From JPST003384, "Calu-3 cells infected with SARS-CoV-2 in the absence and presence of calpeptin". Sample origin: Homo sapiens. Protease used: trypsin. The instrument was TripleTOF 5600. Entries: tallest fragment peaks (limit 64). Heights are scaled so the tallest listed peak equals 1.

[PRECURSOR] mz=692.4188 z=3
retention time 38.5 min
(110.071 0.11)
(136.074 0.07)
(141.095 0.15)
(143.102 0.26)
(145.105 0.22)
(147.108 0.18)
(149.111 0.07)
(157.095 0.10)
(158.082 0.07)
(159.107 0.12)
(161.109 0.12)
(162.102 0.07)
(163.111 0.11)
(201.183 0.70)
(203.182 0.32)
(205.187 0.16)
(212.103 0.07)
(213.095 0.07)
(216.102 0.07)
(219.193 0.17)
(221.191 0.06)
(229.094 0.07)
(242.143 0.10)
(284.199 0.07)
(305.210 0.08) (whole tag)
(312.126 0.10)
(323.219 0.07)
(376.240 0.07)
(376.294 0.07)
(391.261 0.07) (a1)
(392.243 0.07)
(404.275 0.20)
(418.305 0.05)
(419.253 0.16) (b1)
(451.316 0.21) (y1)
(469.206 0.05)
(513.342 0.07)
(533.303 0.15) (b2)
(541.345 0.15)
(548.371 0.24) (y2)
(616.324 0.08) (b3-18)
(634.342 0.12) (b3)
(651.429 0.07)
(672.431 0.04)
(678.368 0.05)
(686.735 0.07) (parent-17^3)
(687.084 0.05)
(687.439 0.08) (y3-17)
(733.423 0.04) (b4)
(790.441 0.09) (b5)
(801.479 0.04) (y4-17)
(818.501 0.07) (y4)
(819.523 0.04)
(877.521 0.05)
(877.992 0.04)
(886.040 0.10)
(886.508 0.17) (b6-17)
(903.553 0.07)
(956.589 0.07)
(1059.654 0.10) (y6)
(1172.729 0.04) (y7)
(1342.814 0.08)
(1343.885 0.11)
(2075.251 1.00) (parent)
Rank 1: [iTRAQ8plex]-NNTVGLIQLNRPK[iTRAQ8plex]
Conf.: confident
Mods: an iTRAQ 8-plex tag on the N-terminus and an iTRAQ 8-plex tag on K13
Share of listed intensity explained: 35%
Bond coverage: 10 of 12
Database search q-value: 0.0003
Source protein: Enoyl-CoA hydratase, mitochondrial (ECHS1, P30084)
Position in protein: 44-56
Observed mass: 2074.235 Da
Stretches of unproven order: Q8-L9, N10-R11